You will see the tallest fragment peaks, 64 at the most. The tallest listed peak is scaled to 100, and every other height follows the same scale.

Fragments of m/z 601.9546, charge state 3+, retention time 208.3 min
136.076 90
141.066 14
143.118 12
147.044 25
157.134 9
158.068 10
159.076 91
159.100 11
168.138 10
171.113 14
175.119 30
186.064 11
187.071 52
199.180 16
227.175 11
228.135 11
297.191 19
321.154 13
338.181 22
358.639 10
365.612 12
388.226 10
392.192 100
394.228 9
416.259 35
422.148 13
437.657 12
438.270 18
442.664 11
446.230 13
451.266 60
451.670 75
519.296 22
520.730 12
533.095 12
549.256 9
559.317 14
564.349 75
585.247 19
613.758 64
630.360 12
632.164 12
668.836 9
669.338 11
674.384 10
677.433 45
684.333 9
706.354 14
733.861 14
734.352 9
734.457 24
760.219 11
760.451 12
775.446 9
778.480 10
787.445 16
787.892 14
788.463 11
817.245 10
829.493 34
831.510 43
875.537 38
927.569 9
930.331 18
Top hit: DAYEVQGIPTLILYR and an iron(III) ion in place of three protons (+52.911 Da), position not fixed by the fragments
Assignment confidence: probable
Neutral mass: 1802.842 Da
Assignments: y1 at 175.119; y2 at 338.181; y3 at 451.266; y4 at 564.349; y5 at 677.433; y6 at 778.480; y7 at 875.537; y7++ at 438.270; b2 at 187.071; y2-NH3 at 321.154; a2 at 159.076; imm. Y at 136.076

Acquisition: The protease here was trypsin. Acquired on Q Exactive with HCD.